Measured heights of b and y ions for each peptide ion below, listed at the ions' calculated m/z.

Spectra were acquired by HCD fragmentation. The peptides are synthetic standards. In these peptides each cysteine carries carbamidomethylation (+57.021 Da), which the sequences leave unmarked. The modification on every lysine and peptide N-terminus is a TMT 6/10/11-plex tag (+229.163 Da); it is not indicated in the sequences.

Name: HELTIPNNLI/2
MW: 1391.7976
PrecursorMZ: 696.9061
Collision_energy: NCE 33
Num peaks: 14
245.186 4 y2
367.229 4 b1
412.247 5 b5²⁺
496.272 8 b2
517.795 9 b7²⁺
570.325 20 y5
574.817 22 b8²⁺
609.356 10 b3
631.359 23 b9²⁺
683.409 3 y6
710.403 52 b4
823.488 100 b5
1034.583 4 b7
1148.626 6 b8

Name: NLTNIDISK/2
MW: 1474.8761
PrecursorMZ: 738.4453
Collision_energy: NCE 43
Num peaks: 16
344.213 100 b1
376.276 36 y1
457.297 40 b2
463.308 43 y2
558.345 30 b3
576.392 46 y3
672.388 42 b4
691.419 21 y4
785.472 9 b5
804.503 8 y5
900.499 41 b6
918.546 8 y6
1013.583 4 b7
1019.593 6 y7
1100.615 3 b8
1132.677 2 y8

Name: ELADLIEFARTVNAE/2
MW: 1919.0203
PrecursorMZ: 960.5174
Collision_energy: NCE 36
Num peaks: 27
148.060 2 y1
219.098 2 y2
333.140 4 y3
359.213 76 b1
454.235 1 y8²⁺
472.297 38 b2
543.334 25 b3
658.361 100 b4
689.358 7 y6
694.393 16 b10²⁺
744.917 4 b11²⁺
760.395 8 y7
771.445 40 b5
794.451 8 b12²⁺
851.472 24 b13²⁺
884.529 28 b6
886.991 11 b14²⁺
907.463 25 y8
1013.572 30 b7
1036.506 18 y9
1149.590 15 y10
1160.640 6 b8
1231.677 5 b9
1262.674 39 y11
1377.701 12 y12
1448.738 11 y13
1561.822 9 y14

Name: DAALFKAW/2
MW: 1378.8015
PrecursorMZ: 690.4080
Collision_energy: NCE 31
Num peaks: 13
205.097 4 y1
345.197 51 b1
416.234 34 b2
487.271 50 b3
552.845 88 b6²⁺
588.363 100 b7²⁺
600.355 58 b4
633.392 33 y3
747.424 41 b5
780.461 43 y4
893.545 36 y5
964.582 28 y6
1035.619 42 y7

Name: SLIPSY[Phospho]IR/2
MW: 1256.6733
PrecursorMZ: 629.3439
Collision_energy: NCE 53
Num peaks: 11
175.119 66 y1
288.203 10 y2
317.202 100 b1
430.286 93 b2
531.233 3 y3
543.370 43 b3
640.423 1 b4
715.317 15 y5
727.455 4 b5
828.402 2 y6
941.486 1 y7

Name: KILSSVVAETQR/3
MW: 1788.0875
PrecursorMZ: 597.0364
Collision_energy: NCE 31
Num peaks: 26
175.119 53 y1
294.218 32 b1²⁺
303.178 4 y2
350.760 63 b2²⁺
404.225 52 y3
407.302 100 b3²⁺
450.818 58 b4²⁺
494.334 70 b5²⁺
533.268 15 y4
543.868 98 b6²⁺
593.402 96 b7²⁺
604.305 49 y5
628.921 82 b8²⁺
693.442 100 b9²⁺
700.512 5 b2
703.373 58 y6
743.966 20 b10²⁺
802.442 21 y7
807.995 19 b11²⁺
813.596 4 b3
889.474 31 y8
976.506 80 y9
987.660 5 b5
1086.729 7 b6
1089.590 35 y10
1202.674 21 y11

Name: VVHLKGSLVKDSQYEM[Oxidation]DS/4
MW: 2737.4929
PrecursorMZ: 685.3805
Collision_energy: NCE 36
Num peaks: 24
106.050 8 y1
221.077 19 y2
283.187 5 b3²⁺
329.239 10 b1
345.908 4 b5³⁺
364.915 3 b6³⁺
368.112 12 y3
393.925 3 b7³⁺
428.307 10 b2
431.620 3 b8³⁺
464.643 2 b9³⁺
518.358 4 b5²⁺
565.366 8 b3
583.729 23 b10³⁺
590.384 6 b7²⁺
622.071 50 b11³⁺
646.926 7 b8²⁺
651.082 25 b12³⁺
678.450 5 b4
693.768 100 b13³⁺
696.461 3 b9²⁺
748.122 42 b14³⁺
791.137 61 b15³⁺
840.148 3 b16³⁺

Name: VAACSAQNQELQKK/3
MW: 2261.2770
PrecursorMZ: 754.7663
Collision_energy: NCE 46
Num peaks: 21
329.239 100 b1
367.270 2 y2²⁺
376.276 60 y1
400.276 96 b2
431.300 4 y3²⁺
471.313 71 b3
487.842 6 y4²⁺
552.363 3 y5²⁺
631.344 57 b4
718.376 58 b5
733.534 21 y2
789.413 31 b6
861.592 13 y3
917.471 21 b7
974.676 10 y4
1031.514 12 b8
1103.719 5 y5
1159.573 4 b9
1231.777 3 y6
1288.615 3 b10
1345.820 3 y7

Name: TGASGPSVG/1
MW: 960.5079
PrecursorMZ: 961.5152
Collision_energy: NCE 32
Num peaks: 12
331.218 29 b1
359.193 8 y4
388.239 27 b2
416.214 3 y5
459.276 88 b3
503.246 2 y6
546.308 100 b4
603.330 100 b5
631.305 4 y8
700.383 8 b6
787.415 88 b7
886.483 83 b8

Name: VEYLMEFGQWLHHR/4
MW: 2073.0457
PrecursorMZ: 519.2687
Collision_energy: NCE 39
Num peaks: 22
175.119 29 y1
225.122 2 y3²⁺
281.664 2 y4²⁺
312.178 35 y2
329.239 12 b1
374.704 6 y5²⁺
438.733 3 y6²⁺
449.237 40 y3
458.281 77 b2
467.244 19 y7²⁺
540.778 23 y8²⁺
562.321 23 y4
605.299 9 y9²⁺
621.345 100 b3
670.819 9 y10²⁺
734.429 56 b4
748.400 25 y5
865.469 8 b5
876.459 4 y6
933.480 14 y7
994.512 3 b6
1080.549 4 y8

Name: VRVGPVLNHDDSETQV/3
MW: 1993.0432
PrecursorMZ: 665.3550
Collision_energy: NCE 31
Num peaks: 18
118.086 5 y1
243.174 2 b2²⁺
246.145 17 y2
321.218 2 b4²⁺
329.239 2 b1
347.193 12 y3
419.279 3 b6²⁺
475.821 6 b7²⁺
532.843 19 b8²⁺
601.372 27 b9²⁺
658.885 45 b10²⁺
716.399 73 b11²⁺
759.915 31 b12²⁺
824.436 100 b13²⁺
874.960 42 b14²⁺
938.989 9 b15²⁺
950.635 2 b7
1064.678 5 b8

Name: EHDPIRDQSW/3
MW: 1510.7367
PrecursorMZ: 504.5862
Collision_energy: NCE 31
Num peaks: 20
205.097 21 y1
248.639 38 b2²⁺
292.129 10 y2
306.153 52 b3²⁺
354.679 6 b4²⁺
359.213 20 b1
411.221 2 b5²⁺
451.230 9 y7²⁺
489.272 4 b6²⁺
496.272 23 b2
546.785 24 b7²⁺
610.815 34 b8²⁺
611.299 100 b3
654.331 34 b9²⁺
691.316 13 y5
708.351 1 b4
804.400 9 y6
821.435 2 b5
901.453 61 y7
1016.480 4 y8

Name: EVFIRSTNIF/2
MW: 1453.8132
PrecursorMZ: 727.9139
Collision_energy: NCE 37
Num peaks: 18
166.086 9 y1
279.170 9 y2
359.213 65 b1
437.771 32 b5²⁺
458.281 46 b2
481.287 8 b6²⁺
531.811 9 b7²⁺
548.811 4 y9²⁺
588.832 100 b8²⁺
605.350 100 b3
645.374 35 b9²⁺
718.434 72 b4
737.394 15 y6
850.478 20 y7
997.547 39 y8
1062.615 5 b7
1096.615 69 y9
1176.657 17 b8

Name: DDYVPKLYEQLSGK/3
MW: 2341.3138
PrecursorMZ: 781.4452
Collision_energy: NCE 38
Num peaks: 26
345.197 30 b1
376.276 19 y1
433.297 19 y2
460.224 100 b2
520.329 38 y3
588.837 27 b6²⁺
623.287 63 b3
633.413 21 y4
645.379 15 b7²⁺
722.356 47 b4
726.911 8 b8²⁺
761.472 12 y5
762.464 5 y9²⁺
791.432 14 b9²⁺
810.990 30 y10²⁺
855.461 11 b10²⁺
860.524 10 y11²⁺
890.514 10 y6
912.003 2 b11²⁺
942.056 4 y12²⁺
955.519 2 b12²⁺
984.030 1 b13²⁺
999.569 2 y13²⁺
1053.578 11 y7
1166.662 7 y8
1289.751 1 b7